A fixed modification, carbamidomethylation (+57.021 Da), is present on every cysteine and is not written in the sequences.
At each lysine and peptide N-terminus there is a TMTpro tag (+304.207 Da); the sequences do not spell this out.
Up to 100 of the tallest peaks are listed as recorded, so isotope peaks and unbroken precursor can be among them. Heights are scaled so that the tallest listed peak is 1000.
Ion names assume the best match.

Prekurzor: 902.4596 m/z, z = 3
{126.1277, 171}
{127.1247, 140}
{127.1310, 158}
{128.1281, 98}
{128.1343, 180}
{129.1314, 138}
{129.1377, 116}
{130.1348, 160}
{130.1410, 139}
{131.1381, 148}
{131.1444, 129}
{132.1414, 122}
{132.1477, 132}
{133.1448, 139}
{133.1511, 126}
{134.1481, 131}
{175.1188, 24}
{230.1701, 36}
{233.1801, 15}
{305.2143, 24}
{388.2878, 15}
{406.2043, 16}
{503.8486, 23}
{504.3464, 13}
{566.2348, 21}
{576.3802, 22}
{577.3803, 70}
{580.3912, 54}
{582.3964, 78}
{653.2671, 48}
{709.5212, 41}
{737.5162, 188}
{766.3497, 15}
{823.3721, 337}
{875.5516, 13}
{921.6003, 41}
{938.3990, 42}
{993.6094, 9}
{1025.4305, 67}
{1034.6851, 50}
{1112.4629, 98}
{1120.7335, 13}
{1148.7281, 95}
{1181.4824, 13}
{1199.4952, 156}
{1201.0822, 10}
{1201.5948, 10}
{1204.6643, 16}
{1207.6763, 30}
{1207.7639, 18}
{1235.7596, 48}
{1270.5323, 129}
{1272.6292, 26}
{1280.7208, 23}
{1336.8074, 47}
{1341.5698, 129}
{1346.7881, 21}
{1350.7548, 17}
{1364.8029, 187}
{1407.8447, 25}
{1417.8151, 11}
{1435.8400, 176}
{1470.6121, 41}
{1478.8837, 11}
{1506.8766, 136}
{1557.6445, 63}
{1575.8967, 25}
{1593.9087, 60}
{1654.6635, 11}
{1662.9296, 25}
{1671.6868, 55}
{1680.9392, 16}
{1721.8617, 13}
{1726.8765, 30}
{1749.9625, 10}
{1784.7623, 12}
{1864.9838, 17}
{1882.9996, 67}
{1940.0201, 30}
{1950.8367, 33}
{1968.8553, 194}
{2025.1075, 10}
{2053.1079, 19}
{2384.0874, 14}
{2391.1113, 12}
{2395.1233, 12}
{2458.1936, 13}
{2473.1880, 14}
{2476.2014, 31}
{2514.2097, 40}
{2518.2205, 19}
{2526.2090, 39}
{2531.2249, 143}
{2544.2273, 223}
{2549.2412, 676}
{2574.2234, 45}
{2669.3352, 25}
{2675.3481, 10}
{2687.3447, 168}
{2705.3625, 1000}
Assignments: 126.1277 reporter ion; 127.1247 reporter ion; 127.1310 reporter ion; 128.1281 reporter ion; 128.1343 reporter ion; 129.1314 reporter ion; 129.1377 reporter ion; 130.1348 reporter ion; 130.1410 reporter ion; 131.1381 reporter ion; 131.1444 reporter ion; 132.1414 reporter ion; 132.1477 reporter ion; 133.1448 reporter ion; 133.1511 reporter ion; 134.1481 reporter ion; 175.1188 y1+; 305.2143 whole tag; 406.2043 y4+; 566.2348 y5+; 653.2671 y6+; 709.5212 a1+; 737.5162 b1+; 766.3497 y7+; 823.3721 y8+; 921.6003 b3+; 938.3990 y9+; 1025.4305 y10+; 1034.6851 b4+; 1112.4629 y11+; 1120.7335 a5+; 1148.7281 b5+; 1181.4824 y12-H2O+; 1199.4952 y12+; 1207.7639 a6+; 1235.7596 b6+; 1270.5323 y13+; 1336.8074 a7+; 1341.5698 y14+; 1346.7881 b7-H2O+; 1364.8029 b7+; 1407.8447 a8+; 1435.8400 b8+; 1470.6121 y15+; 1478.8837 a9+; 1506.8766 b9+; 1557.6445 y16+; 1575.8967 b10-H2O+; 1593.9087 b10+; 1654.6635 y17-NH3+; 1662.9296 b11-H2O+; 1671.6868 y17+; 1680.9392 b11+; 1749.9625 b12-H2O+; 1784.7623 y18+; 1864.9838 b13-H2O+; 1882.9996 b13+; 1940.0201 b14+; 1950.8367 y20-H2O+; 1968.8553 y20+; 2025.1075 a15+; 2053.1079 b15+; 2514.2097 b20-NH3+; 2705.3625 parent+
Shortlist: {"KPSLNSEAASSSDGLSCGSSR": "firm"}
Molecular formula: C97[13C]14H187N29[15N]4O42S | Precursor error: -0.5 ppm | Matched intensity: 76% | Observed mass: 2704.357 Da | Residues the ladder does not order: P2-S3, G18-S20

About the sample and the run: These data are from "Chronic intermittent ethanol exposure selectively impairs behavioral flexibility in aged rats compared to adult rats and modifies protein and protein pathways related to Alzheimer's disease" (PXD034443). Species of origin: Rattus norvegicus. The sample: material: hippocampus; time: young adult (8 weeks old at start); tmt mix: ethanol gavage and water gavage rats; fraction: 5. Proteins were subjected to digestion with trypsin. Analysis was carried out on Q Exactive HF.